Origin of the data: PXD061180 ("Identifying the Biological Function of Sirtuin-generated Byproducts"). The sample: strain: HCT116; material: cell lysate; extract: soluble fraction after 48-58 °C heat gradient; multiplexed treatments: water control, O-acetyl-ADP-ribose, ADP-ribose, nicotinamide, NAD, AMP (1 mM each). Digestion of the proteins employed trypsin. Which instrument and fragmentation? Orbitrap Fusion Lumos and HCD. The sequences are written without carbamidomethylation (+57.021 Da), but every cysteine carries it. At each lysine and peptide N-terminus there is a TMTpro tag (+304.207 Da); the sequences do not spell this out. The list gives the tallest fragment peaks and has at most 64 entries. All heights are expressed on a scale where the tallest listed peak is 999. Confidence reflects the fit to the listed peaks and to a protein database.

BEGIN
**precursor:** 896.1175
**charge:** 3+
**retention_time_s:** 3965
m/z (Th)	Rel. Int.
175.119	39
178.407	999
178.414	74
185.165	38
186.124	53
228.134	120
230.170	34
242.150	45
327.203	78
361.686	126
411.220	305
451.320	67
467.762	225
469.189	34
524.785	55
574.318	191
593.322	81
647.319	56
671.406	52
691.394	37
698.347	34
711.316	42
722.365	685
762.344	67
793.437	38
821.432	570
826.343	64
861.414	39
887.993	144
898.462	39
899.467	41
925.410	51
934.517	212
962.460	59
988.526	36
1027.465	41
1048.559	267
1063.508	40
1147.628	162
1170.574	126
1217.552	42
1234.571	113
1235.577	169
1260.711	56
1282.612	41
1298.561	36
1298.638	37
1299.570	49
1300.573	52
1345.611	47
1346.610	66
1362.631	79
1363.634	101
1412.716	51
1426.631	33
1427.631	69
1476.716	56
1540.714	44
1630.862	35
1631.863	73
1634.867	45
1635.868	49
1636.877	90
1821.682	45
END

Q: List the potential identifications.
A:
1. SSNEVLNVIQGNTTVDELM(ox)M(ox)R - 0.99

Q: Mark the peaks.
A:
y1	175.12
y3	469.19
y5	711.32
y6	826.34
y7	925.41
y11	1298.56
y12	1426.63
b3	593.32
b4	722.37
b5	821.43
b6	934.52
b7	1048.56
b8	1147.63
b9	1260.71
y5-CH4SO	647.32
y6-CH4SO	762.34
y7-CH4SO	861.41
y8-CH4SO	962.46
y9-CH4SO	1063.51
y11-CH4SO	1234.57
y12-CH4SO	1362.63
a5	793.44
int. VLN	327.20
y11-CH4SO M+1	1235.58
y11 M+1	1299.57
y11 M+2	1300.57
y12-CH4SO M+1	1363.63